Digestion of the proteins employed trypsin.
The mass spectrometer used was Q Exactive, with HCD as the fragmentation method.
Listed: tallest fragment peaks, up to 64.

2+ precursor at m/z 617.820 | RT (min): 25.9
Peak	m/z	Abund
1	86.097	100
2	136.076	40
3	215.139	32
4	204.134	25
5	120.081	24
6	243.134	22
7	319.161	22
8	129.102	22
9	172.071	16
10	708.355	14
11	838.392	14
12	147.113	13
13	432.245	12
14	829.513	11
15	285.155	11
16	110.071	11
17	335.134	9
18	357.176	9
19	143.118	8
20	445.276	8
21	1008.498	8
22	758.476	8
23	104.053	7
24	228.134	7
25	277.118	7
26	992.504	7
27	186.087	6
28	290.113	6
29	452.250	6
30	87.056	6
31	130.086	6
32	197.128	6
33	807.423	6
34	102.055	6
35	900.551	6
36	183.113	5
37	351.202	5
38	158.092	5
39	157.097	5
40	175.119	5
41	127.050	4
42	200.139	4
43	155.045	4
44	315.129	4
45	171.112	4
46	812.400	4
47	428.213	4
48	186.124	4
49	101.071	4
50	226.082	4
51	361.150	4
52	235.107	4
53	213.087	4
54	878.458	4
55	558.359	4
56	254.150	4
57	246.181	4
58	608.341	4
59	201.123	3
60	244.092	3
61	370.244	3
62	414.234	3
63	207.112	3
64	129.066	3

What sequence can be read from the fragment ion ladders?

The precursor sits at m/z 617.820 with charge 2+, so the neutral mass is 1233.625 Da.

y ladder (C-terminus first), start = water + proton (19.018):
y1 147.113: +128.095 = K
y2 204.134: +57.021 = G
y3 319.161: +115.027 = a gap consistent with D
y4 432.245: +113.084 = L/I
y6 708.355: +276.110 = a gap that may be E + F (this step gives no order)
y7 807.423: +99.068 = V
y8 878.458: +71.035 = A
y9 992.504: +114.046 = N
Going from the last y ion to the whole peptide (MH+): 242.13 = a gap that may be E + L/I, or K + N (this step gives no order)

Reading the b ions from the N-terminus, with a proton (1.007) as the start:
b2 243.134: +242.127 = a gap that may be E + L/I, or K + N (this step gives no order)
b3 357.176: +114.042 = N
b4 428.213: +71.037 = A

Reading, N- to C-terminus: <242.127>NAV<276.110>L<115.027>GK (unresolved stretches are given as masses). Leu and Ile weigh the same, so both are written L.

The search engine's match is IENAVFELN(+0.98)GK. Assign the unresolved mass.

242.127 Da is IE, whose residues add up to 242.127.
276.110 Da is FE, whose residues add up to 276.111.
115.027 Da is N(+0.98), whose residues add up to 115.027.
Peptide mass: 1233.624 Da (calculated).

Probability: 0.99
Annotation:
86.10  imm L/I
87.06  imm N
102.06  imm E
120.08  imm F
129.10  y1-H2O
130.09  y1-NH3
143.12  int AV-CO
147.11  y1
158.09  int NA-CO
171.11  int AV
186.09  int NA
186.12  y2-H2O
204.13  y2
215.14  a2
226.08  int EN-H2O
243.13  b2
244.09  int EN
277.12  int FE
285.16  int NAV
315.13  int ENA
319.16  y3
357.18  b3
414.23  y4-H2O
428.21  b4
432.25  y4
708.36  y6
807.42  y7
878.46  y8
992.50  y9